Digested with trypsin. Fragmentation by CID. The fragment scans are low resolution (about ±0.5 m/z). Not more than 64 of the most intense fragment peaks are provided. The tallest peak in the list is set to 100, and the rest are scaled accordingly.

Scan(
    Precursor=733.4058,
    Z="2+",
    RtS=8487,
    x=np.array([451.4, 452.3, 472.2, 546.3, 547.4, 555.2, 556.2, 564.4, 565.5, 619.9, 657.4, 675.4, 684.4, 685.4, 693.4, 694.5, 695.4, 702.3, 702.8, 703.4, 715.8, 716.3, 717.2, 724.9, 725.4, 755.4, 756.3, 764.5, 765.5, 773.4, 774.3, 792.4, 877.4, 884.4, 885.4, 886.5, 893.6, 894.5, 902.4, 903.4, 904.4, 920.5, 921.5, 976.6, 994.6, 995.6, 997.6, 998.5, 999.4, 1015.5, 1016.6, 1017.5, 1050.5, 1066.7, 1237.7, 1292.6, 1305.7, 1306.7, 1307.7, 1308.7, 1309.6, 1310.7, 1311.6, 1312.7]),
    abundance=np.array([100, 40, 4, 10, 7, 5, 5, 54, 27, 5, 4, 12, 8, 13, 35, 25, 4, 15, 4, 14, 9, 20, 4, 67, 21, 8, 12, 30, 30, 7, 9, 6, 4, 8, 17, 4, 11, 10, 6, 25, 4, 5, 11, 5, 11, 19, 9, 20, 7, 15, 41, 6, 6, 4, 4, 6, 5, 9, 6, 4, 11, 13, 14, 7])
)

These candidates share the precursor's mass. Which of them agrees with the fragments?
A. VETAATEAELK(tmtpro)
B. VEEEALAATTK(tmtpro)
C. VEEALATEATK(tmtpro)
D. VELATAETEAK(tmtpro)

Final answer: A, VETAATEAELK(tmtpro). Counting the matched b and y ions gives 13 for A, 6 for B, 5 for C and 4 for D.

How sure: 99%
Identified fragments: 451.4 -> y1 +K(tmtpro); 564.4 -> y2 +L; 693.4 -> y3 +E; 764.5 -> y4 +A; 893.6 -> y5 +E; 994.6 -> y6 +T; 1237.7 -> y9 +TAA; 472.2 -> b5; 702.3 -> b7 +TE; 773.4 -> b8 +A; 902.4 -> b9 +E; 1015.5 -> b10 +L; 976.6 -> y6-H2O; 684.4 -> b7-H2O; 755.4 -> b8-H2O; 884.4 -> b9-H2O; 997.6 -> b10-H2O; 452.3 -> y1 iso1